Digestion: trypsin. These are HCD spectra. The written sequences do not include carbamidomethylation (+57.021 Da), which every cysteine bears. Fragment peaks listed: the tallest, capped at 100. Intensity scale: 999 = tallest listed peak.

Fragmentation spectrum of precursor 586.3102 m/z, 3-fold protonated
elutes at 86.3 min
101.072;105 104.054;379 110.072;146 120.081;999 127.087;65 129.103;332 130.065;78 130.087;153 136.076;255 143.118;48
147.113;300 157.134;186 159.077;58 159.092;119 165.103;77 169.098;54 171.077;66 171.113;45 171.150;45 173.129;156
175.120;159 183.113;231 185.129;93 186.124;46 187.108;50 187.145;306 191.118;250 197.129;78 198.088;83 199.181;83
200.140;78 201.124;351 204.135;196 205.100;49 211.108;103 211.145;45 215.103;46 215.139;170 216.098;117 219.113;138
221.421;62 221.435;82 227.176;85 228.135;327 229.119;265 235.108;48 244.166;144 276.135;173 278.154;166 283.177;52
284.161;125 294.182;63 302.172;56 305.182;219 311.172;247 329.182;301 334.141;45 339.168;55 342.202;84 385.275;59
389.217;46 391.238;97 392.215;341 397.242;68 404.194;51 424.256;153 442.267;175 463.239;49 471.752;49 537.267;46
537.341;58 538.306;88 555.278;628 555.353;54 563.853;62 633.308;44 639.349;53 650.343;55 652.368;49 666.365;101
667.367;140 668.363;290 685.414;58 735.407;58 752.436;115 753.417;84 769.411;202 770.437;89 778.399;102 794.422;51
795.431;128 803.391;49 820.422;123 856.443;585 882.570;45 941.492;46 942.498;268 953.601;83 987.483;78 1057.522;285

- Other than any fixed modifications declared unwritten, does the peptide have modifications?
  No, there is none to report.

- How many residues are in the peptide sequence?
  Peptide length = 16 residues.

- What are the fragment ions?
  imm(M) (104.054), y(1)-H2O (129.103), y(1)-NH3 (130.087), imm(Y) (136.076), y(1) (147.113), y(2)-H2O (186.124), y(2)-NH3 (187.108), a(2) (200.140), y(2) (204.135), b(2)-NH3 (211.108), b(2) (228.135), int. STI-H2O (284.161), int. STI (302.172), y(3) (305.182), b(3)-H2O (311.172), b(3) (329.182), y(4) (392.215), b(4)-H2O (424.256), b(4) (442.267), y(5)-H2O (537.267), b(5)-H2O (537.341), y(5) (555.278), b(5) (555.353), b(6)-NH3 (652.368), y(6) (668.363), b(7)-H2O (752.436), b(7)-NH3 (753.417), y(7) (769.411), b(7) (770.437), y(8) (856.443), y(9) (987.483)

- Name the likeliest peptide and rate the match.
  LNTILNTMSTIYSTGK [near certain]

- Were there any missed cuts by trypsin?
  No site was missed.

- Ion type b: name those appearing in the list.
  b2, b3, b4, b5 and b7.

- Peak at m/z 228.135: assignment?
  Peak at m/z 228.135, assigned b(2): the first 2 residues (LN), charge 1+.